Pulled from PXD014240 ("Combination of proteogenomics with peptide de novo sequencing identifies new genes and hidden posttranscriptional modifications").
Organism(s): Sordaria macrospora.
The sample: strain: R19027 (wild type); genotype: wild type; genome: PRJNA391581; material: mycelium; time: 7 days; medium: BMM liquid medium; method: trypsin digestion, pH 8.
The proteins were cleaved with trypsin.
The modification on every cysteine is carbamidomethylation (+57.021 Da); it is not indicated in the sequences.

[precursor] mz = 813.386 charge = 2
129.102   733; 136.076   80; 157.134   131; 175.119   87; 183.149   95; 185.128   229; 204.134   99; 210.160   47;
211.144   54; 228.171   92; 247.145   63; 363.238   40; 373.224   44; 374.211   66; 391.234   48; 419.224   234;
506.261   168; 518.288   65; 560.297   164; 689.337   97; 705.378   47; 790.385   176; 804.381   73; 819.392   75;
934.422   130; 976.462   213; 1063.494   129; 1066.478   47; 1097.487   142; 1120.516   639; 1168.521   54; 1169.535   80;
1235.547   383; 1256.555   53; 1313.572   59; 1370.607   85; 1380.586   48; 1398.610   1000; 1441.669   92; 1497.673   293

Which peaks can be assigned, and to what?
136.076 immonium Y
175.119 y1
210.160 b2-H2O
211.144 b2-NH3
228.171 b2
363.238 a3
373.224 b3-H2O
374.211 y3
391.234 b3
506.261 b4
560.297 y4
689.337 y5
790.385 y6
804.381 precursor-H2O++
976.462 y7
1063.494 y8
1066.478 b9
1120.516 y9
1235.547 y10
1380.586 y11-H2O
1398.610 y11
1497.673 y12

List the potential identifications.
KVYDGSWTEWAQR
Assignment confidence: secure, 99%
Probable second peptide in the scan: LAAGGSAYDDWVSQGK, 2+, precursor 812.88. Ions: b2 185.128, y2 204.134, y4 419.224, y8 934.422, y9 1097.487, y10 1168.521